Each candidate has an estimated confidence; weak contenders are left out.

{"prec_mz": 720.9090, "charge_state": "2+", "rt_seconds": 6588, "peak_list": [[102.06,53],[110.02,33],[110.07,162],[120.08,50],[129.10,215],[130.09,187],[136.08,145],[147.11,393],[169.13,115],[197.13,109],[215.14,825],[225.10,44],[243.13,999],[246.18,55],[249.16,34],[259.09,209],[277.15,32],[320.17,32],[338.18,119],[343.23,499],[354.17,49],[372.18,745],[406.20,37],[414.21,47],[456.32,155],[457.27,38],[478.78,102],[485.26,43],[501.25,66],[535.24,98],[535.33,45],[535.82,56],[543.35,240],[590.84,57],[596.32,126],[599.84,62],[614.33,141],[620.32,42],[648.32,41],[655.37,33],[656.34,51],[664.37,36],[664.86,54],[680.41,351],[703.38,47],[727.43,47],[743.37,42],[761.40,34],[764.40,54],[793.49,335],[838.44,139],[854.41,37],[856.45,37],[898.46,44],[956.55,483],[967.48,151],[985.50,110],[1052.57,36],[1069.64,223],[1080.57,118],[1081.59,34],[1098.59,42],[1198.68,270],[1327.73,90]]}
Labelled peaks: E immonium 102.06 | H immonium 110.07 | y1-H2O+ 129.10 | y1-NH3+ 130.09 | Y immonium 136.08 | y1+ 147.11 | int. PV-CO 169.13 | int. PV 197.13 | a2+ 215.14 | int. HS 225.10 | b2+ 243.13 | y2+ 246.18 | int. IY-CO 249.16 | int. EE 259.09 | int. IY 277.15 | int. LHS-H2O 320.17 | int. LHS 338.18 | y3+ 343.23 | b3-H2O+ 354.17 | b3+ 372.18 | int. EIY 406.20 | int. YLH 414.21 | y4+ 456.32 | a4+ 457.27 | y8++ 478.78 | b4+ 485.26 | int. YLHS 501.25 | int. EEIY 535.24 | y9++ 535.33 | y5+ 543.35 | y10-H2O++ 590.84 | y10++ 599.84 | b5+ 648.32 | y11-H2O++ 655.37 | y11++ 664.37 | y6+ 680.41 | b6+ 761.40 | y7+ 793.49 | b7+ 898.46 | y8+ 956.55 | b8-H2O+ 967.48 | b8+ 985.50 | y9+ 1069.64 | b9-H2O+ 1080.57 | b9+ 1098.59 | y10+ 1198.68 | y11+ 1327.73
Peptide: IEEIYLHSLPVK - very strong, 99%
Modified residues: none
Chemical formula: C68H109N15O19
Calculated mass: 1439.8024 Da
Bonds covered: 11 of 11

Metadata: Protein digestion was performed with trypsin. Recorded on Q Exactive.